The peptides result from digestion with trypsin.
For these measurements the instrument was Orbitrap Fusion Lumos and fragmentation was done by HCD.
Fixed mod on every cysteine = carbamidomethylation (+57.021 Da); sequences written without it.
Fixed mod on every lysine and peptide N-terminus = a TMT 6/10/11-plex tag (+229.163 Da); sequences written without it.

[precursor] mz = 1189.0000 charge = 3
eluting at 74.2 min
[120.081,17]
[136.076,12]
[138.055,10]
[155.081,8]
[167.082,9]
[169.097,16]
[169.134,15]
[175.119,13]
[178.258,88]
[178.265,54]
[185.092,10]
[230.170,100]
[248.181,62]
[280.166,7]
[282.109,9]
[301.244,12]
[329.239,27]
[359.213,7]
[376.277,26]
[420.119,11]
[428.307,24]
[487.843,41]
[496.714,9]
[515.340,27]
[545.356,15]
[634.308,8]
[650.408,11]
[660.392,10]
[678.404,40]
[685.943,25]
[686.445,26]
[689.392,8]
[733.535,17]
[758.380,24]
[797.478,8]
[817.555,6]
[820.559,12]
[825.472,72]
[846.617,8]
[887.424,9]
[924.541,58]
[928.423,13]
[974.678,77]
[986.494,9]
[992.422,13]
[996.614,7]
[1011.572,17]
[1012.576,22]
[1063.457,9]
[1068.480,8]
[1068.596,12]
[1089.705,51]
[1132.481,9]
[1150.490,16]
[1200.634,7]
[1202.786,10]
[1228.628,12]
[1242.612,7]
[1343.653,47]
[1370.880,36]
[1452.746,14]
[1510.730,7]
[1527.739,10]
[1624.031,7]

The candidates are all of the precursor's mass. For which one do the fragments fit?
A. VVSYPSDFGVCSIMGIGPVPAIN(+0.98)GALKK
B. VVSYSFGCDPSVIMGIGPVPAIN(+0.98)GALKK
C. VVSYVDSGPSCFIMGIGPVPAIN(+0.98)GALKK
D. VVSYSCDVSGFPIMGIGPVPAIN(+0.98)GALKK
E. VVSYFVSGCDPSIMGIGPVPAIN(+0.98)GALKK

VVSYFVSGCDPSIMGIGPVPAIN(+0.98)GALKK, option E. Match counts for b and y ions: 16 for A, 16 for B, 16 for C, 16 for D and 22 for E.

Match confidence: firm, 99%
Fragment assignments:
120.081,immonium F
136.076,immonium Y
155.081,int. GP
167.082,int. PS-H2O
169.097,int. PA
185.092,int. PS
230.170,whole tag
301.244,a1
329.239,b1
376.277,y1
420.119,int. SGCD
428.307,b2
487.843,y5++
515.340,b3
545.356,y6++
650.408,a4
660.392,b4-H2O
678.404,b4
685.943,y9++
686.445,y9++ 13C
733.535,y2
797.478,a5
825.472,b5
846.617,y3
924.541,b6
974.678,y5
1011.572,b7
1012.576,b7 13C
1068.596,b8
1089.705,y6
1200.634,a9
1202.786,y7
1228.628,b9
1343.653,b10
1370.880,y9
1527.739,b12
1624.031,y12